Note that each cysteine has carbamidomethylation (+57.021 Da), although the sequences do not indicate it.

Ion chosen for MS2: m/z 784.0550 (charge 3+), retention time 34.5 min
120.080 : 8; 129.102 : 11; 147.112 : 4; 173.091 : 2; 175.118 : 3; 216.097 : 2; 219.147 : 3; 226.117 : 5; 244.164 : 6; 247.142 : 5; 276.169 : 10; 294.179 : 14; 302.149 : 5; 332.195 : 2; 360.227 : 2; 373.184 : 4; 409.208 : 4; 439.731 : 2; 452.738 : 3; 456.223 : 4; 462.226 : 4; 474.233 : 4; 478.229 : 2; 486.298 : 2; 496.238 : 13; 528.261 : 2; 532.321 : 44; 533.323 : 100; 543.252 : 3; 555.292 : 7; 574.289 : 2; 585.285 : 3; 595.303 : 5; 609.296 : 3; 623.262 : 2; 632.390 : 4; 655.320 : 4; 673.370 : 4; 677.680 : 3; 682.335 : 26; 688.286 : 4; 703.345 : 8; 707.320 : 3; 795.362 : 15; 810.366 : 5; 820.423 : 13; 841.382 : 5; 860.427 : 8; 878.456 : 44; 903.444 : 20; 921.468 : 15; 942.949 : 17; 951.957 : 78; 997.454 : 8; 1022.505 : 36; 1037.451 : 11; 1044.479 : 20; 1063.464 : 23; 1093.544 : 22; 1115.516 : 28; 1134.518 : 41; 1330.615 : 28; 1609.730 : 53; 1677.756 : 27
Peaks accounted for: nothing assigned
First choice: unassigned

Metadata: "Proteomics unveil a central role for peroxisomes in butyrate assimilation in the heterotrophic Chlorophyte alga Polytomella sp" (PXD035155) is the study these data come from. The specimen is from Polytomella sp. SAG 198.80. The proteins had been digested by trypsin. The instrument in this experiment was Q Exactive HF.